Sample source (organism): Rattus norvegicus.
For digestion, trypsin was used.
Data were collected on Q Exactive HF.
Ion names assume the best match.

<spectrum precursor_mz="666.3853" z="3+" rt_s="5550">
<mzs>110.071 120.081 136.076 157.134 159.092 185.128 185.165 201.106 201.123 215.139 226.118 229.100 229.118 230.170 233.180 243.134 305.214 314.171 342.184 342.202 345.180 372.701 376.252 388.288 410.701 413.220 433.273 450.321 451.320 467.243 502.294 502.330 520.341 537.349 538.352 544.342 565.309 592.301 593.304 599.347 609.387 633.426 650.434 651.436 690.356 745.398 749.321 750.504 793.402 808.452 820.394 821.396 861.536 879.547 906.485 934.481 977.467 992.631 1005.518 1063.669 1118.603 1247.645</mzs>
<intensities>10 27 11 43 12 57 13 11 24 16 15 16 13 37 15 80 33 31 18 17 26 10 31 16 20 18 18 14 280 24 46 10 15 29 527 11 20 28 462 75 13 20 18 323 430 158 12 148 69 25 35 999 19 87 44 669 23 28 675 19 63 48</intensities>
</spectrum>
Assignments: internal LA-CO 157.13, internal LA 185.13, internal PM-CO 201.11, internal LS 201.12, internal LE-CO 215.14, internal PM 229.10, internal EV 229.12, internal LE 243.13, tag ion 305.21, internal ALE 314.17, internal PML 342.18, internal LEV 342.20, b1 376.25, internal PMLA 413.22, b2 433.27, y1 451.32, y2-H2O 520.34, y2 538.35, a3 565.31, b3 593.30, y3-H2O 633.43, y3 651.44, b4 690.36, y4 750.50, a5 793.40, b5 821.40, y5-H2O 861.54, y5 879.55, a6 906.49, b6 934.48, y6 992.63, b7 1005.52, y7 1063.67, b8 1118.60, b9 1247.65
Possible peptides: {"(+304.21)-AGC(+57.02)PMLALEVLSK(+304.21)": 0.99}
Mods: a TMTpro tag on the N-terminus, carbamidomethylation on C3 and a TMTpro tag on K13 | Formula: C76[13C]14H155N17[15N]4O24S2 | Bond coverage: 12 of 12 | From protein: DmX-like protein 1 (Dmxl1, A0A8I5ZU67) | Protein positions: 1869-1881 | Measured neutral mass: 1996.134 Da | Residues whose order the peaks leave open: none